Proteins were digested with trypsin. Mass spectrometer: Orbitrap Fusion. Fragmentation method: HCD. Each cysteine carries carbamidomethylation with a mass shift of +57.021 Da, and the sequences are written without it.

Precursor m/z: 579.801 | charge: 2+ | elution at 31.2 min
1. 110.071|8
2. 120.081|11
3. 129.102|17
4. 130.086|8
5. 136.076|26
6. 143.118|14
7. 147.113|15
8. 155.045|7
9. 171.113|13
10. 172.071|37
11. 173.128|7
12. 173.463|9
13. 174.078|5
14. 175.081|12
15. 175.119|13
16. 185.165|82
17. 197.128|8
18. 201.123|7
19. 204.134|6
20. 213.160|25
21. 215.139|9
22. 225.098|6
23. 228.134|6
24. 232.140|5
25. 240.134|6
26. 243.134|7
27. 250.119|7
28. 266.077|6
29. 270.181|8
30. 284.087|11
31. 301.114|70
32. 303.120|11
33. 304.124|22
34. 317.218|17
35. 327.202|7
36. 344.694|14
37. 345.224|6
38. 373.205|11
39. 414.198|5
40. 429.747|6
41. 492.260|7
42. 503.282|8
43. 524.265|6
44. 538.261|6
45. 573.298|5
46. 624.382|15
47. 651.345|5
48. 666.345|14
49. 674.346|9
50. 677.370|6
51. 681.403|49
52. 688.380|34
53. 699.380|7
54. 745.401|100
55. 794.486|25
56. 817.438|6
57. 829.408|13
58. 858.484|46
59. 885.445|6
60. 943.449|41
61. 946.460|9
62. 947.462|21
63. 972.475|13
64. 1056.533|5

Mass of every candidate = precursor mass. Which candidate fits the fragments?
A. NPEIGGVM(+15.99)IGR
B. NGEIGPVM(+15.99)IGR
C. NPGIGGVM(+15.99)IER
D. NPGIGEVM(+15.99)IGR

The peptide is NGEIGPVM(+15.99)IGR (B). Matching b and y ions: 4 for A, 13 for B, 1 for C and 4 for D.

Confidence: strong
Matched peaks: y(1) (175.12) | y(2) (232.14) | y(3) (345.22) | y(4) (492.26) | y(6) (688.38) | y(6)(2+) (344.69) | y(7) (745.40) | y(7)(2+) (373.21) | y(8) (858.48) | y(8)(2+) (429.75) | b(2) (172.07) | b(3) (301.11) | b(4) (414.20) | y(6)-64 (624.38) | y(7)-64 (681.40) | y(8)-64 (794.49) | b(2)-17 (155.05) | b(3)-17 (284.09)
Likely co-fragmented peptide: VINYYADGIK, charge 2, m/z 578.31; its peaks: y(1) (147.11) | b(2) (213.16) | y(3) (317.22) | b(3) (327.20) | y(5) (503.28) | y(6) (666.35) | y(7) (829.41) | y(8) (943.45) | y(9) (1056.53)